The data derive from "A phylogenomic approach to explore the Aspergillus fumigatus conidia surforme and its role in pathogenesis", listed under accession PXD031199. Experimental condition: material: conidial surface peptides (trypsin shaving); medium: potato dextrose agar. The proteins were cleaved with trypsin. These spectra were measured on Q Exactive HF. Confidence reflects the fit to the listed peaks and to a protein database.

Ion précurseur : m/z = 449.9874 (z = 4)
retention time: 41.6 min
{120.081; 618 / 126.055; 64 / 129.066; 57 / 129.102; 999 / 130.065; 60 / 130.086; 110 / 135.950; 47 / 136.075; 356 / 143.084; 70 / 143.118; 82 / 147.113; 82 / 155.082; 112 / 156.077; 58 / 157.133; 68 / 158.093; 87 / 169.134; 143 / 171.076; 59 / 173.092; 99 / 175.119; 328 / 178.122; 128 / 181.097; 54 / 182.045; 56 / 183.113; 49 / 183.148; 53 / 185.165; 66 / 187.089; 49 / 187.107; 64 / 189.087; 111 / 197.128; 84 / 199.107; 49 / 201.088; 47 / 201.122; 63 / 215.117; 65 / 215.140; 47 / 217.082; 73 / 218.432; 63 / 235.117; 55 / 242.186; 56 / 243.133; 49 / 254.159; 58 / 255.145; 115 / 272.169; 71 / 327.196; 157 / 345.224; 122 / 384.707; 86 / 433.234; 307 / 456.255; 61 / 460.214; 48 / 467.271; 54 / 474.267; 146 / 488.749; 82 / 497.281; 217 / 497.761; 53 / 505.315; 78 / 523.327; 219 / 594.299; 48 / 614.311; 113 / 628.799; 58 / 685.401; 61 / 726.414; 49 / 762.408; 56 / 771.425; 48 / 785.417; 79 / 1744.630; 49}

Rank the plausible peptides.
* EAIKVFDEPDRPQPR (99%)

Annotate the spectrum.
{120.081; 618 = imm. F / 126.055; 64 = none / 129.066; 57 = none / 129.102; 999 = none / 130.065; 60 = none / 130.086; 110 = none / 135.950; 47 = none / 136.075; 356 = none / 143.084; 70 = none / 143.118; 82 = none / 147.113; 82 = none / 155.082; 112 = none / 156.077; 58 = none / 157.133; 68 = none / 158.093; 87 = y1-NH3 / 169.134; 143 = none / 171.076; 59 = none / 173.092; 99 = a2 / 175.119; 328 = y1 / 178.122; 128 = none / 181.097; 54 = none / 182.045; 56 = none / 183.113; 49 = none / 183.148; 53 = none / 185.165; 66 = none / 187.089; 49 = none / 187.107; 64 = none / 189.087; 111 = none / 197.128; 84 = none / 199.107; 49 = none / 201.088; 47 = b2 / 201.122; 63 = none / 215.117; 65 = none / 215.140; 47 = none / 217.082; 73 = none / 218.432; 63 = none / 235.117; 55 = none / 242.186; 56 = none / 243.133; 49 = none / 254.159; 58 = y2-H2O / 255.145; 115 = y2-NH3 / 272.169; 71 = y2 / 327.196; 157 = y5²⁺ / 345.224; 122 = none / 384.707; 86 = y6²⁺ / 433.234; 307 = y7²⁺ / 456.255; 61 = none / 460.214; 48 = none / 467.271; 54 = none / 474.267; 146 = none / 488.749; 82 = y8-H2O²⁺ / 497.281; 217 = y4 / 497.761; 53 = y8²⁺ / 505.315; 78 = none / 523.327; 219 = b5-H2O / 594.299; 48 = internal PDRPQ / 614.311; 113 = none / 628.799; 58 = y10²⁺ / 685.401; 61 = none / 726.414; 49 = none / 762.408; 56 = none / 771.425; 48 = none / 785.417; 79 = b7-H2O / 1744.630; 49 = none}

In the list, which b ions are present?
b2.

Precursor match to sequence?
The expected m/z is 449.9877, making the error -0.7 ppm.

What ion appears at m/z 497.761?
Assignment for m/z 497.761: y8²⁺, i.e. the last 8 residues (EPDRPQPR), charge 2+.

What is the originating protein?
Aspartate-semialdehyde dehydrogenase (hom2, Q4WWR8, Aspergillus fumigatus), residues 292 to 306; it is shared, with other genes numbering 5.